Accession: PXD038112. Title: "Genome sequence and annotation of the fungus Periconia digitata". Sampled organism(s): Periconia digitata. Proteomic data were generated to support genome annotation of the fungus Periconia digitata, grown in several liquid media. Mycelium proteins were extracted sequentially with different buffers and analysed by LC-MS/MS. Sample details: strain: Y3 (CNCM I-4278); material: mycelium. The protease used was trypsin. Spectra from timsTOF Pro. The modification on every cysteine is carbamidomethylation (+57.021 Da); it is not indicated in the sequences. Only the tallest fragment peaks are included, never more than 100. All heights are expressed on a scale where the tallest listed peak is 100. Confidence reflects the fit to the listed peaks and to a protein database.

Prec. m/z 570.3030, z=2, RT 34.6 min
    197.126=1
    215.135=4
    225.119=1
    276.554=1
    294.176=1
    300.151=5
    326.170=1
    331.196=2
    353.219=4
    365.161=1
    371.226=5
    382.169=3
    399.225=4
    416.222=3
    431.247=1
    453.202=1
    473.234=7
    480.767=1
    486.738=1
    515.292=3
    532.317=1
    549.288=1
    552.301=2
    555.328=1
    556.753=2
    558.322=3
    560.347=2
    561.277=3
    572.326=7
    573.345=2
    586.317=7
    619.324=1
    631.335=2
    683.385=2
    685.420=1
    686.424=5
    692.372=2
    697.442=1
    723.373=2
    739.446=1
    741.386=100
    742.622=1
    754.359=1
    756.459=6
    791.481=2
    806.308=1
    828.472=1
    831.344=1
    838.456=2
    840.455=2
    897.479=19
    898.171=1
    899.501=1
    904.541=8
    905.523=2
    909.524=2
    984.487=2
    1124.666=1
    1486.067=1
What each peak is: 197.126: internal-VP | 215.135: a2+ | 225.119: b2-H2O+ | 300.151: b3+ | 326.170: internal-VPE | 371.226: a4+ | 399.225: b4+ | 416.222: y3+ | 473.234: internal-PEVF | 515.292: y4+ | 586.317: internal-PEVFI | 723.373: y6-H2O+ | 741.386: y6+ | 840.455: y7+ | 897.479: y8+
Peptide matches: {"EIGVPEVFIH": "confident, 99%"}
Chemical formula: C54H82N12O15; Theoretical neutral mass: 1138.6023 Da; Precursor error: -9.5 ppm; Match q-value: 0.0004; Taxon: Periconia digitata; Precursor neutral mass: 1138.591 Da; Residues whose order the peaks leave open: E1-I2, P5-E6, F8-H10